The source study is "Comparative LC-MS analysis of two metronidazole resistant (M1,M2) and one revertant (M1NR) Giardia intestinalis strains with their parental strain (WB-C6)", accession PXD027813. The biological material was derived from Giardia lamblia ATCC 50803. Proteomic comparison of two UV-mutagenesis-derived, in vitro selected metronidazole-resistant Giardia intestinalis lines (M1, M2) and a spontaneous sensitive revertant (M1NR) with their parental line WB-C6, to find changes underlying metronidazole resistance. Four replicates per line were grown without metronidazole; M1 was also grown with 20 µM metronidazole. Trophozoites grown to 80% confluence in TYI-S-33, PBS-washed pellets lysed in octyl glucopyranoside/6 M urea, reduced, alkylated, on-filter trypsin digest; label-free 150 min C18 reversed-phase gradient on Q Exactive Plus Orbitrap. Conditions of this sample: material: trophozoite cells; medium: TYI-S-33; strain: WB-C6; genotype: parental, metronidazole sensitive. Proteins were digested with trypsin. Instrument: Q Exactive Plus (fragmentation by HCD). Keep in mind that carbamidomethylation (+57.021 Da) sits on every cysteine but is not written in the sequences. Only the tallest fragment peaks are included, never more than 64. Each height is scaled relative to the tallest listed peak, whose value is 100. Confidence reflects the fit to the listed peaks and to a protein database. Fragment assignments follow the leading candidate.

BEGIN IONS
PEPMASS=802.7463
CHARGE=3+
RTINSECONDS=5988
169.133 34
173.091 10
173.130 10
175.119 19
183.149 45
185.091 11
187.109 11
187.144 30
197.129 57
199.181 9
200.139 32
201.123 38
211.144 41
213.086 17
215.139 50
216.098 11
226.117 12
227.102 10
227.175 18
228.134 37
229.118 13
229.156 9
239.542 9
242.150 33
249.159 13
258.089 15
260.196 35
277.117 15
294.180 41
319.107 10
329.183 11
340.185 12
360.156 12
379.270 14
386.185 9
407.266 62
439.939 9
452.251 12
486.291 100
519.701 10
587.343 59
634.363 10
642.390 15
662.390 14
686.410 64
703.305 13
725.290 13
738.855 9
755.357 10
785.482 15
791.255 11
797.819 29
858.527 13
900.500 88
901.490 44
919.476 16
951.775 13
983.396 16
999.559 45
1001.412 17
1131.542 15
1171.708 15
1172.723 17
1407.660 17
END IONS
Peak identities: 260.196 [y2], 486.291 [y4], 587.343 [y5], 686.410 [y6], 785.482 [y7], 900.500 [y8], 999.559 [y9], 197.129 [b2], 294.180 [b3], 407.266 [b4], 662.390 [b7], 919.476 [b9], 1131.542 [b11], 1407.660 [b13], 169.133 [a2], 379.270 [a4], 173.130 [internal VT-CO], 183.149 [internal PI-CO], 185.091 [internal PD-CO], 201.123 [internal VT], 211.144 [internal PI], 213.086 [internal PD], 227.102 [internal PE], 229.118 [internal EV], 258.089 [internal PC], 277.117 [internal FE], 340.185 [internal PEL], 360.156 [internal PDF]
Suggested sequence: PVPIPGTPCPDFEVDVVTPELK [99%]
Elemental formula: C110H172N24O34S
Precursor neutral mass: 2405.217 Da